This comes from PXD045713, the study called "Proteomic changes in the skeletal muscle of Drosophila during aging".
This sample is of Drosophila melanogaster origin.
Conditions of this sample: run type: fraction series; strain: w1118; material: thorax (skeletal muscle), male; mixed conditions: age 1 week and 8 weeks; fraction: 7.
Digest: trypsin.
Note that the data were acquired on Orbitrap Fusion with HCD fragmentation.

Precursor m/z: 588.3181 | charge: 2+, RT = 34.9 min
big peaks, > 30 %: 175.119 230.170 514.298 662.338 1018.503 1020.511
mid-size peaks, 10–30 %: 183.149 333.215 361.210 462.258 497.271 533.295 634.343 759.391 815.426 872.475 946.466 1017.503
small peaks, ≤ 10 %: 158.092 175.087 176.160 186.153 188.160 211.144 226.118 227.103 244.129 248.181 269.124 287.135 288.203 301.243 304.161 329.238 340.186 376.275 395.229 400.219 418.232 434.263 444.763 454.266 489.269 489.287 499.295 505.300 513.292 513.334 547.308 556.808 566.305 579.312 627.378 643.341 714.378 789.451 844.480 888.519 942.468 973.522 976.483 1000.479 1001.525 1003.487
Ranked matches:
1. [TMT6plex]-MTAEPIER, 0.99
Modifications: a TMT 6/10/11-plex tag on the N-terminus
Monoisotopic mass: 1174.6219 Da
Protein: Probable cytochrome P450 6a21 (Cyp6a21, Q9V774)
Position in protein: 240-247
Residues the ladder does not order: none
Annotation: {"y1-NH3": 158.092, "y1": 175.119, "int(PI-CO)": 183.149, "int(PI)": 211.144, "int(EP)": 227.103, "intact tag": 230.170, "y2-NH3": 287.135, "y2": 304.161, "a1": 333.215, "int(EPI)": 340.186, "b1": 361.210, "y3-NH3": 400.219, "a2": 434.263, "b2": 462.258, "y4-NH3": 497.271, "a3": 505.300, "y4": 514.298, "b3": 533.295, "parent-H2O++": 579.312, "a4": 634.343, "y5": 643.341, "b4": 662.338, "y6": 714.378, "b5": 759.391, "y7": 815.426, "a6": 844.480, "b6": 872.475, "a7": 973.522, "b7": 1001.525}